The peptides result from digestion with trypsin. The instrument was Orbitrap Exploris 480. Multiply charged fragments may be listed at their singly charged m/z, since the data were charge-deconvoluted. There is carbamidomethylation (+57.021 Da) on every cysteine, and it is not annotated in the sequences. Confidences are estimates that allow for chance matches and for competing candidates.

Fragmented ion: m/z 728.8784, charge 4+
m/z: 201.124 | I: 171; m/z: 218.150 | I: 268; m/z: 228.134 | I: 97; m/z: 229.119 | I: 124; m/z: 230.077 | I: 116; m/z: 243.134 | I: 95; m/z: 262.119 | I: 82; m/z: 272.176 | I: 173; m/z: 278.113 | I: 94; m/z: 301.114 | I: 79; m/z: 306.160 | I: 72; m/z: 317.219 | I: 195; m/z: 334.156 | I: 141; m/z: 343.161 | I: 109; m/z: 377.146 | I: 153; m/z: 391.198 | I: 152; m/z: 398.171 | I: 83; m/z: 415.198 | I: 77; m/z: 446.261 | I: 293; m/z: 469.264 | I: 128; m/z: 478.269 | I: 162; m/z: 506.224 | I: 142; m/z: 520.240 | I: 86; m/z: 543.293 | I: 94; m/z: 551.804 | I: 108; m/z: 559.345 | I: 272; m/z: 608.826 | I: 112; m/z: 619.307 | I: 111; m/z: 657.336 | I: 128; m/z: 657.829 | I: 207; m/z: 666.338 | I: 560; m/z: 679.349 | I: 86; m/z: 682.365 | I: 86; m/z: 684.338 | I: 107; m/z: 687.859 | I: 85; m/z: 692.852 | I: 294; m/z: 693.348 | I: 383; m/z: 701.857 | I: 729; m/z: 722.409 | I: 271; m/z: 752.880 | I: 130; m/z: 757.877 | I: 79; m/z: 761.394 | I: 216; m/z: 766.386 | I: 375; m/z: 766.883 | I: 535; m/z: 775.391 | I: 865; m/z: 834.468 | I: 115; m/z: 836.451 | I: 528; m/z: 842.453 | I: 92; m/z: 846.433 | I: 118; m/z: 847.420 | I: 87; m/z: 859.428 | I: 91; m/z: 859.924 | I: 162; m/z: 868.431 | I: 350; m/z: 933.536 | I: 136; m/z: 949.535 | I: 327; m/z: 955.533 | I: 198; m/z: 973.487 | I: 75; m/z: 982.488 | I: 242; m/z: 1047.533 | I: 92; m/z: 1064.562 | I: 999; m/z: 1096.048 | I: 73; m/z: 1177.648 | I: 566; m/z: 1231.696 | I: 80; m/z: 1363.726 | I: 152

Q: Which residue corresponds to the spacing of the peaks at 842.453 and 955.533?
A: That is a gap of 113.080, so it matches leucine or isoleucine (L/I) (residue mass 113.084).

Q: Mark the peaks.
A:
218.150,y2
317.219,y3
446.261,y4
559.345,y5
722.409,y6
836.451,y7
949.535,y8
1064.562,y9
1177.648,y10
1363.726,y11
682.365,y11++
842.453,b8
955.533,b9
478.269,b9++
551.804,b10++
608.826,b11++
666.338,b12++
701.857,b13++
775.391,b14++
868.431,b15++
982.488,b17++
1096.048,b19++
201.124,y2-NH3
1047.533,y9-NH3
469.264,b9-H2O++
543.293,b10-NH3++
657.336,b12-H2O++
657.829,b12-NH3++
692.852,b13-H2O++
693.348,b13-NH3++
766.386,b14-H2O++
766.883,b14-NH3++
859.428,b15-H2O++
859.924,b15-NH3++
973.487,b17-H2O++
228.134,int(LN)
229.119,int(LD)
230.077,int(ND)
243.134,int(LE)
262.119,int(FN)
278.113,int(NY)
301.114,int(NDA)
306.160,int(FW-CO)
334.156,int(FW)
343.161,int(DLN)
377.146,int(FND)
391.198,int(LNY)
415.198,int(WLD)
506.224,int(DLNY)
520.240,int(NYLE)

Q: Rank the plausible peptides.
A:
- QKRPSSGTIFNDAFWLDLNYLEVAK, secure

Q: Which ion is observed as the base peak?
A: m/z 1064.562 is assigned as y9, that is, the last 9 residues (DLNYLEVAK), charge 1+.

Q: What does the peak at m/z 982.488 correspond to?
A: m/z 982.488 is labelled b17++, which refers to the first 17 residues (QKRPSSGTIFNDAFWLD), charge 2+.

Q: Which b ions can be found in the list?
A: b8, b9, b10, b11, b12, b13, b14, b15, b17 and b19.

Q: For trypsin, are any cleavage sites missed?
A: Yes; the enzyme missed 1, after K2.